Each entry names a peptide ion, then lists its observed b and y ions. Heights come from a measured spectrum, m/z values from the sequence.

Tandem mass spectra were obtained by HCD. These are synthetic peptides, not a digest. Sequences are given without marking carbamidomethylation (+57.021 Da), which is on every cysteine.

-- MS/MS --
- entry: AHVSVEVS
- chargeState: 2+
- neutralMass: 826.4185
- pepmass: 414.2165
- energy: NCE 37
m/z (Th);height;annotation
106.050;530;y1
205.118;120;y2
209.103;1000;b2
308.172;700;b3
395.204;290;b4
494.272;110;b5
623.315;240;b6

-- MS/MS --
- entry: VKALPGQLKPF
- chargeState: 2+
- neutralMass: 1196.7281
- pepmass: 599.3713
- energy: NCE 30
m/z (Th);height;annotation
166.086;280;y1
228.171;280;b2
263.139;950;y2
299.208;220;b3
391.234;150;y3
393.729;30;y7++
412.292;240;b4
504.318;30;y4
549.837;190;y10++
689.398;40;y6
694.425;70;b7
786.451;1000;y7
807.509;120;b8
899.535;200;y8
935.604;290;b9
970.572;510;y9

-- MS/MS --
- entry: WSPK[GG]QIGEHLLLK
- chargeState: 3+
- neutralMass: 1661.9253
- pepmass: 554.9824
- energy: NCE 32
m/z (Th);height;annotation
147.113;190;y1
187.144;20;y3++
260.197;120;y2
274.119;180;b2
312.216;70;y5++
373.281;100;y3
376.737;20;y6++
405.248;40;y7++
486.365;90;y4
589.291;20;b9++
623.424;70;y5
645.833;20;b10++
646.888;90;y10++
695.414;1000;y11++
738.930;260;y12++
752.466;70;y6
758.917;30;b12++
809.488;320;y7
922.572;140;y8
1050.631;100;y9

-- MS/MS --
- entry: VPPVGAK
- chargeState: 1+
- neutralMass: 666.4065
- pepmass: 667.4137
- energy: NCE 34
m/z (Th);height;annotation
147.113;20;y1
197.128;230;b2
275.171;120;y3
294.181;150;b3
374.240;20;y4
393.250;60;b4
450.271;50;b5
471.293;310;y5
521.308;100;b6
568.345;1000;y6

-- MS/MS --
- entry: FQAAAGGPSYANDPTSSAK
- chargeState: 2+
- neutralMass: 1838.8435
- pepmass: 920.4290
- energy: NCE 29
m/z (Th);height;annotation
276.134;690;b2
347.171;710;b3
418.208;310;b4
489.246;120;b5
546.267;90;b6
590.314;960;y6
603.289;110;b7
619.288;110;y12++
647.799;90;y13++
705.341;110;y7
782.866;100;y17++
819.384;240;y8
890.421;320;y9
1053.485;130;y10
1237.570;730;y12
1294.591;350;y13
1351.612;1000;y14
1422.650;550;y15
1493.687;230;y16
1564.724;410;y17

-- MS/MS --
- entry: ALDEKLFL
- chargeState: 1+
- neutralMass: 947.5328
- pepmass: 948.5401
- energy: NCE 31
m/z (Th);height;annotation
185.128;180;b2
300.155;380;b3
429.198;390;b4
520.349;120;y4
557.293;260;b5
670.377;1000;b6
817.445;330;b7

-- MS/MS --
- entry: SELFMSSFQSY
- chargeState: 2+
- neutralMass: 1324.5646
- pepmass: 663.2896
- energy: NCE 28
m/z (Th);height;annotation
182.081;850;y1
217.082;620;b2
269.113;1000;y2
330.166;700;b3
397.172;250;y3
477.234;330;b4
544.240;90;y4
608.275;150;b5
631.272;90;y5
695.307;80;b6
718.304;110;y6
782.339;70;b7
849.345;80;y7
929.407;60;b8
996.413;70;y8
1144.498;50;b10

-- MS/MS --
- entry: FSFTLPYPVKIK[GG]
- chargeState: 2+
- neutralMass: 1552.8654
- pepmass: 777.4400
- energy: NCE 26
m/z (Th);height;annotation
235.108;20;b2
261.156;50;y1
374.240;20;y2
382.176;10;b3
479.790;20;y7++
483.224;70;b4
502.335;60;y3
536.332;20;y8++
596.308;100;b5
660.390;10;y10++
698.456;170;y5
856.424;20;b7
861.519;40;y6
958.572;1000;y7
1052.545;10;b9
1071.656;80;y8
1172.704;50;y9
1293.724;30;b11